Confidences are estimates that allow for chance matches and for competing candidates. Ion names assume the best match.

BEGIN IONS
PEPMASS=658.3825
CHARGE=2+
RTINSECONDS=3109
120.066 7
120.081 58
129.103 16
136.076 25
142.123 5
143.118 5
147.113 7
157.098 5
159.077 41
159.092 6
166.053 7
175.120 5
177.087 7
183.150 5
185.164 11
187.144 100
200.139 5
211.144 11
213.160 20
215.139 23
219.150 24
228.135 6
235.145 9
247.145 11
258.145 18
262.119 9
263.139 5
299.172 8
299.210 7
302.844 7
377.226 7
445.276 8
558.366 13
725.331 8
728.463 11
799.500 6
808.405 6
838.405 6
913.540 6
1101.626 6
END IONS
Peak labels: y1 +K (147.113); y4 +NAL (445.276); y5 +L (558.366); y7 +AV (728.463); y8 +A (799.500); y9 +N (913.540); y11 +TS (1101.626); b2 +TI (215.139); y1-H2O (129.103); a2 (187.144); int. LNA (299.172)
Rank 1: TITSNAAVLNALK (99%)
Mods: none | Calculated mass: 1314.7507 Da | Error: -0.2 ppm | Intensity explained: 37% | Bonds covered: 7 of 12 | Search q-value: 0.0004 | Source protein: Probable dipeptidyl peptidase 4 (dpp4, Q4WPH9) | Order taken from the database: T1-I2, T3-S4, A7-V8, N10-L12

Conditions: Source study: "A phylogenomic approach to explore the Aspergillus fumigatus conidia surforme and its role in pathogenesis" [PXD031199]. Conditions of this sample: material: conidial surface peptides (trypsin shaving); medium: potato dextrose agar. Digestion: trypsin. Instrument | Q Exactive HF.